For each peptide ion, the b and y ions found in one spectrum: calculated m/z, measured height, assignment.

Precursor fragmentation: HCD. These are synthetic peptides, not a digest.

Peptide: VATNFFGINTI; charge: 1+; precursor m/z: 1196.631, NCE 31
171.113 150 b2
347.193 140 y3
386.203 470 b4
533.272 999 b5
664.366 150 y6
680.340 450 b6
737.362 470 b7
850.446 260 b8

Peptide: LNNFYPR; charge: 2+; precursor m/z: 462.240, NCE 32
175.119 999 y1
228.134 240 b2
272.172 579 y2
342.177 90 b3
435.235 340 y3
582.303 350 y4
696.346 799 y5
810.389 569 y6

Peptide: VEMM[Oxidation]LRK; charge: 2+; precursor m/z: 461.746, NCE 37
147.113 106 y1
229.118 999 b2
282.170 85 y4++
303.214 170 y2
347.691 340 y5++
360.159 42 b3
412.212 106 y6++
416.298 404 y3
563.333 404 y4
694.374 765 y5
823.416 468 y6

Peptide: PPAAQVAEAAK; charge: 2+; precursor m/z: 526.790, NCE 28
147.113 151 y1
195.113 30 b2
218.150 91 y2
289.187 121 y3
337.187 30 b4
418.230 61 y4
465.246 30 b5
478.264 999 y10++
489.267 30 y5
564.314 61 b6
588.335 61 y6
635.351 30 b7
716.394 61 y7
764.394 121 b8
787.431 61 y8
835.431 91 b9
858.468 121 y9
906.468 91 b10
955.521 212 y10

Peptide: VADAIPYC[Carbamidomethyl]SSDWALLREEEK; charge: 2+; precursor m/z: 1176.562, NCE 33
147.113 20 y1
171.113 70 b2
276.155 30 y2
286.140 539 b3
357.177 779 b4
470.261 120 b5
534.241 20 y4
690.342 80 y5
803.426 60 y6
811.878 90 y13++
893.409 50 y14++
916.510 70 y7
941.936 999 y15++
987.547 60 y8
998.478 70 y16++
1033.996 30 y17++
1091.510 20 y18++
1173.626 220 y9
1288.653 30 y10
1375.685 40 y11
1462.717 70 y12
1622.748 40 y13
1785.811 20 y14
1882.864 160 y15

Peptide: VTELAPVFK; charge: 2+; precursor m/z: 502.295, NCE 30
147.113 330 y1
201.123 629 b2
245.655 30 y4++
294.181 230 y2
330.166 90 b3
443.250 40 b4
452.761 80 y8++
490.302 709 y4
561.340 410 y5
611.340 30 b6
674.424 709 y6
803.466 999 y7
904.514 470 y8